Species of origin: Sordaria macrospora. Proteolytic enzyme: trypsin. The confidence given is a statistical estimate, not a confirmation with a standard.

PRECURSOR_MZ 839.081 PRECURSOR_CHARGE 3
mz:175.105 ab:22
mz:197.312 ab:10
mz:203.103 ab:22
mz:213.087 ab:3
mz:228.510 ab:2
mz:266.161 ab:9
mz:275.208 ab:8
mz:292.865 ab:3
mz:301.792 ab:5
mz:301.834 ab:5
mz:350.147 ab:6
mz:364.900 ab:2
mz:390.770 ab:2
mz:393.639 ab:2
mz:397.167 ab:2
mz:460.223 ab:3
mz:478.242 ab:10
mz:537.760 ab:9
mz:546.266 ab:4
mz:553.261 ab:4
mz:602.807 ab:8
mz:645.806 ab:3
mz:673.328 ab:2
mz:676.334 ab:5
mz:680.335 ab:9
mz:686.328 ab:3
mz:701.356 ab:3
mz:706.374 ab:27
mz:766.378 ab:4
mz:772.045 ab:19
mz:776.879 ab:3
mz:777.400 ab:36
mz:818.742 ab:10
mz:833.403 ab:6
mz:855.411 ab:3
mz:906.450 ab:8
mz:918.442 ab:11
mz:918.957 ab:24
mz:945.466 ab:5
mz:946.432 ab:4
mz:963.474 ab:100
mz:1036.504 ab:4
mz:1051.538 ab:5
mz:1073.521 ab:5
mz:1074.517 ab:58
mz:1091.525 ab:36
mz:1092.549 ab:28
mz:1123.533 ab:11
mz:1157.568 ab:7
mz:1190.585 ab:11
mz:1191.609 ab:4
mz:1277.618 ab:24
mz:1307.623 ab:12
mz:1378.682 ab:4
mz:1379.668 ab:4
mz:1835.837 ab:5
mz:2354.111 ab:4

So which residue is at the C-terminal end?
K, that is, lysine.

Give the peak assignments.
y2 +KK 275.208
y7 706.374
y9 +EA 906.450
y10 +G 963.474
y11 +Q 1091.525
y11 2+ 546.266
y12 +V 1190.585
y13 +S 1277.618
y14 +T 1378.682
y19 2+ 918.442
b2 +TT 203.103
b6 680.335
b7 +P 777.400
b10 +TAS 1036.504
b15 2+ 776.879
y10-H2O 945.466
y10-NH3 946.432
y11-H2O 1073.521
y11-NH3 1074.517
y11-NH3 2+ 537.760
b4-H2O 397.167
b13-H2O 1307.623
a2 175.105
prec-NH3 3+ 833.403
internal PD 213.087
internal HK 266.161
internal PDH 350.147
internal PDHK 478.242

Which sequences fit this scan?
TTPDHKPTASTTSVQGEAGSTGEKK
Match probability: 99%

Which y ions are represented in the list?
y2, y7, y9, y10, y11, y12, y13, y14 and y19.

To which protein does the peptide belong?
non-specific serine/threonine protein kinase (SMACR_01810, A0A8S9A754), residues 653 to 677.